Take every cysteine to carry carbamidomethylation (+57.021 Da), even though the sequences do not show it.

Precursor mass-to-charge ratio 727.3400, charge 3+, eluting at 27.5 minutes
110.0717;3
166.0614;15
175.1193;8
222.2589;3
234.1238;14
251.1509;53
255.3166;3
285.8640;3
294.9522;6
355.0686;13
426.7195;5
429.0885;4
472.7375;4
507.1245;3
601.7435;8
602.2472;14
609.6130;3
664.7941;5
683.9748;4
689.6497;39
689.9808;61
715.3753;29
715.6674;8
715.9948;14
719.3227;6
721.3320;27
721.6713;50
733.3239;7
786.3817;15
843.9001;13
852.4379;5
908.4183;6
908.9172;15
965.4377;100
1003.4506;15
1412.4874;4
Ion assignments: y1 (175.12), y6 (715.38), y7 (852.44), y7(2+) (426.72), y13(2+) (786.38), y14(2+) (843.90), y15(2+) (908.42), y16(2+) (965.44), y17(3+) (689.65), b2 (251.15), b11(2+) (664.79), b12(2+) (733.32), b17(2+) (1003.45), p-H2O(3+) (721.33), p-NH3(3+) (721.67), imm. H (110.07), y17(3+) iso1 (689.98)
Possible peptides: {"IHNEDNSQFKDHPTLNDR": "probable"}
PTMs: none | Monoisotopic mass: 2179.0043 Da | Mass error: -2.8 ppm | Protein match: Serine/threonine-protein kinase tousled-like 2 (TLK2, Q86UE8) | Protein positions: 444-461 | Protein's organism: Homo sapiens

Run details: Sampled organism(s): Homo sapiens. The protein sample was treated with trypsin for digestion. Fragmentation = HCD.